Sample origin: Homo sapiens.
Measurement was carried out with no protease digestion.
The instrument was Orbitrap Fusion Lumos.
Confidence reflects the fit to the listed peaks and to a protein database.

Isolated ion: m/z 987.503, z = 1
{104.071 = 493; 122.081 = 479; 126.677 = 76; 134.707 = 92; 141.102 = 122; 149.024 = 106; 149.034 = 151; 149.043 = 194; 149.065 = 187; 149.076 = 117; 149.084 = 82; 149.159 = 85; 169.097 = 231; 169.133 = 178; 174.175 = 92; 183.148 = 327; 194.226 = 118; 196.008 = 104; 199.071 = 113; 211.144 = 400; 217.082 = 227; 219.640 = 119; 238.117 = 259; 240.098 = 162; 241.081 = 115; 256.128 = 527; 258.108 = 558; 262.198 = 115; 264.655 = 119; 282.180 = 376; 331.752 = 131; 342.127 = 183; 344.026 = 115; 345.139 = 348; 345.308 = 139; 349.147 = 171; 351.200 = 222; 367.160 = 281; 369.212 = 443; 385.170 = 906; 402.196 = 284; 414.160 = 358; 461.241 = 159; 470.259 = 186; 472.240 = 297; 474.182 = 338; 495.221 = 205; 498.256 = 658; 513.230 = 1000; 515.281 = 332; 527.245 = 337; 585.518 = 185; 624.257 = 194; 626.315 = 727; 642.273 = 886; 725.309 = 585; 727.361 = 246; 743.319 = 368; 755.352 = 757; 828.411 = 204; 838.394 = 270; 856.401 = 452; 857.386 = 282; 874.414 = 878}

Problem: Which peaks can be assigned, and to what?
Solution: 874.414 is y8; 211.144 is b2 +IP; 282.180 is b3 +A; 369.212 is b4 +S; 498.256 is b5 +E; 626.315 is b6 +Q; 755.352 is b7 +E; 856.401 is b8 +T; 472.240 is y4-H2O; 857.386 is y8-NH3; 351.200 is b4-H2O; 838.394 is b8-H2O; 183.148 is a2; 470.259 is a5; 727.361 is a7; 828.411 is a8; 238.117 is int. PAS-H2O; 256.128 is int. PAS; 345.139 is int. SEQ; 385.170 is int. PASE; 474.182 is int. SEQE; 513.230 is int. PASEQ; 642.273 is int. PASEQE

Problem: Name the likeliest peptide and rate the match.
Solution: IPASEQETL 99%